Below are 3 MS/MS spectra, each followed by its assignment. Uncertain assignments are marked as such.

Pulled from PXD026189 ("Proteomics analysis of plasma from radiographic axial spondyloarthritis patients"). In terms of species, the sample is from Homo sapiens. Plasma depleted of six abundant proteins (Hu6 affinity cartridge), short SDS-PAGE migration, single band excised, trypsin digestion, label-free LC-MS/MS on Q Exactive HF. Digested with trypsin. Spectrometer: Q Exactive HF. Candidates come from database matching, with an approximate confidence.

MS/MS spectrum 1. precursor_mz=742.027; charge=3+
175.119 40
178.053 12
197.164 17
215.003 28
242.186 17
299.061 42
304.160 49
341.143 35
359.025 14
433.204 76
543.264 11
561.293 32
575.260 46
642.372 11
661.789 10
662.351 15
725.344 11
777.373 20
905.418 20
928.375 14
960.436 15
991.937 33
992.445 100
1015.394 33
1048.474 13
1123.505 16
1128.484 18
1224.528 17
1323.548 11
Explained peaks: y_1 +R = 175.119, y_2 +E = 304.160, y_3 +E = 433.204, y_4 +K = 561.293, y_5 +T = 662.351, y_6 +D = 777.373, y_7 +C(triox) = 928.375, y_8 +S = 1015.394, y_9 +L = 1128.484, y_11^2 +GH = 661.789, y_17^2 = 991.937, y_18^2 +I = 1048.474, b_2 +KI = 242.186, b_6 = 642.372
Candidates:
- KITEVALM(ox)GHLSC(triox)DTKEER (prob. 90%)
Theoretical neutral mass: 2223.0511 Da | Share of listed intensity explained: 49% | Cleavages seen: 13 of 18 | Taxon: Homo sapiens

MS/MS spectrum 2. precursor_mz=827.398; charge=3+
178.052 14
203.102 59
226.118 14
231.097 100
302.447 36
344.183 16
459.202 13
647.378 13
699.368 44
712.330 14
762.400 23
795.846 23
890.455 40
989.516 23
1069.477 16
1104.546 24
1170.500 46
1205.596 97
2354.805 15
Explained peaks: y_6 = 647.378, y_7 +D = 762.400, y_8 +Q = 890.455, y_9 +V = 989.516, y_10 +D = 1104.546, y_11 +T = 1205.596, b_2 +TE = 231.097, b_3 +I = 344.183, b_4 +D = 459.202, a_2 = 203.102
Candidates:
- TEIDKPSQM(ox)Q(deam)VTDVQDNSISVK picked at isotope +1 (prob. 35%)
- TEIDKPSQ(deam)M(ox)QVTDVQDNSISVK picked at isotope +1 (prob. 35%)
- TEIDKPSQ(deam)M(ox)Q(deam)VTDVQDNSISVK (prob. 15%)
Taxon: Homo sapiens

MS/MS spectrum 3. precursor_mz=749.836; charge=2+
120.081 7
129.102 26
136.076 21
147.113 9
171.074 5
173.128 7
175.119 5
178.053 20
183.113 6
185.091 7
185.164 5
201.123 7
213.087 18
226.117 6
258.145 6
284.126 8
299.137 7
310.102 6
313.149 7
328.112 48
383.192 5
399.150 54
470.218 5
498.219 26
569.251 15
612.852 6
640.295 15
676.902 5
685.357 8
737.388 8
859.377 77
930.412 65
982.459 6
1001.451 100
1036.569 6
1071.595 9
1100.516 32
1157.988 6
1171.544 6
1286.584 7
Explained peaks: y_1 +R = 175.119, y_6 = 859.377, y_7 +A = 930.412, y_8 +A = 1001.451, y_9 +V = 1100.516, y_10 +A = 1171.544, y_11 +D = 1286.584, b_2 +N(deam)P = 213.087, b_3 +D = 328.112, b_4 +A = 399.150, b_5 +V = 498.219, b_6 +A = 569.251, b_7 +A = 640.295, b_3-H2O = 310.102, a_2 = 185.091, PDA internal = 284.126, PDAV internal = 383.192, Y immonium = 136.076
Candidates:
- N(deam)PDAVAAPYC(cam)YTR (prob. 98%)
Theoretical neutral mass: 1497.6558 Da | Share of listed intensity explained: 75% | Cleavages seen: 7 of 12 | Taxon: Homo sapiens